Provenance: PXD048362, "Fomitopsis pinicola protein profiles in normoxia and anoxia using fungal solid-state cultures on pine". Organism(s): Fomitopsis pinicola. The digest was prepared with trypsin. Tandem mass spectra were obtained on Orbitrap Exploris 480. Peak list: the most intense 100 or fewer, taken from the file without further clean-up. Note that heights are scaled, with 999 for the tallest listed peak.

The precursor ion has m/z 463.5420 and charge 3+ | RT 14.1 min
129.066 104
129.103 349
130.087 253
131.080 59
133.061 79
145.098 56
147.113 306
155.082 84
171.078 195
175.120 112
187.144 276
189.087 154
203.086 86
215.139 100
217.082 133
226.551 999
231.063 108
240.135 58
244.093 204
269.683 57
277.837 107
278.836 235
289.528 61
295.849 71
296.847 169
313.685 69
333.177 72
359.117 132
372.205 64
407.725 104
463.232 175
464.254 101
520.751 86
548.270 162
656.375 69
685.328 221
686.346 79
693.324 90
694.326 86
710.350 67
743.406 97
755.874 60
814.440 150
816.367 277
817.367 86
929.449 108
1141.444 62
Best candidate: TDDQIMHNTGEK, 0.99
PTMs: none
Formula: C55H89N17O23S
Calculated monoisotopic mass: 1387.6038 Da
Precursor mass error: +0.3 ppm
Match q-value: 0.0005
Observed mass: 1387.604 Da
Marked peaks: 147.11 = y1 | 333.18 = y3 | 548.27 = y5 | 685.33 = y6 | 816.37 = y7 | 929.45 = y8 | 217.08 = b2 | 129.10 = y1-H2O | 130.09 = y1-NH3 | 520.75 = y9-NH3^2+ | 189.09 = a2 | 359.12 = int(DDQ) | 817.37 = y7 13C